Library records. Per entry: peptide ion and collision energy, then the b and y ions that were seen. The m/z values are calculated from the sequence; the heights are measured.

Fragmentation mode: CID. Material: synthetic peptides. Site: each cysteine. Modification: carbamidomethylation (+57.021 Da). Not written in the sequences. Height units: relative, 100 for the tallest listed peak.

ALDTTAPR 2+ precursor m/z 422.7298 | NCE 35
-----
175.119 ... 1 "y1"
185.128 ... 28 "b2"
222.632 ... 1 "y4 2+"
272.172 ... 16 "y2"
273.156 ... 2 "y5 2+"
300.155 ... 16 "b3"
330.669 ... 2 "y6 2+"
343.209 ... 33 "y3"
387.211 ... 3 "y7 2+"
401.203 ... 16 "b4"
444.257 ... 21 "y4"
502.251 ... 18 "b5"
545.304 ... 22 "y5"
573.288 ... 9 "b6"
660.331 ... 100 "y6"
670.341 ... 1 "b7"
773.415 ... 1 "y7"
-----

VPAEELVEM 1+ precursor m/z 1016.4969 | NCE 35
-----
378.169 ... 1 "y3"
397.208 ... 4 "b4"
491.253 ... 1 "y4"
526.251 ... 12 "b5"
620.296 ... 1 "y5"
639.335 ... 100 "b6"
738.403 ... 83 "b7"
749.339 ... 1 "y6"
820.376 ... 1 "y7"
867.446 ... 77 "b8"
917.428 ... 4 "y8"
-----

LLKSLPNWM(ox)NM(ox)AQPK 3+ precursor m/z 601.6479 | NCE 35
-----
227.175 ... 4 "b2"
244.166 ... 33 "y2"
278.197 ... 1 "b5 2+"
326.723 ... 1 "b6 2+"
352.673 ... 2 "y6 2+"
355.270 ... 4 "b3"
372.224 ... 4 "y3"
383.745 ... 1 "b7 2+"
426.191 ... 5 "y7 2+"
442.302 ... 3 "b4"
443.261 ... 8 "y4"
476.784 ... 4 "b8 2+"
519.231 ... 22 "y8 2+"
550.302 ... 9 "b9 2+"
555.386 ... 31 "b5"
576.252 ... 3 "y9 2+"
590.297 ... 22 "y5"
607.324 ... 1 "b10 2+"
624.779 ... 79 "y10 2+"
652.439 ... 2 "b6"
681.321 ... 9 "y11 2+"
704.340 ... 18 "y6"
716.360 ... 14 "b12 2+"
724.837 ... 12 "y12 2+"
766.482 ... 15 "b7"
780.389 ... 100 "b13 2+"
788.884 ... 26 "y13 2+"
828.915 ... 3 "b14 2+"
845.426 ... 2 "y14 2+"
851.375 ... 9 "y7"
952.561 ... 3 "b8"
1037.454 ... 2 "y8"
1099.597 ... 1 "b9"
1431.712 ... 1 "b12"
-----

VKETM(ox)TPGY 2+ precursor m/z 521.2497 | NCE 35
-----
182.081 ... 7 "y1"
228.171 ... 15 "b2"
239.103 ... 4 "y2"
303.152 ... 1 "b5 2+"
336.155 ... 76 "y3"
353.676 ... 1 "b6 2+"
357.213 ... 8 "b3"
402.202 ... 2 "b7 2+"
430.713 ... 6 "b8 2+"
437.203 ... 100 "y4"
458.261 ... 8 "b4"
471.715 ... 1 "y8 2+"
584.238 ... 6 "y5"
605.296 ... 90 "b5"
685.286 ... 6 "y6"
706.344 ... 66 "b6"
803.397 ... 1 "b7"
814.329 ... 29 "y7"
860.418 ... 18 "b8"
942.424 ... 4 "y8"
-----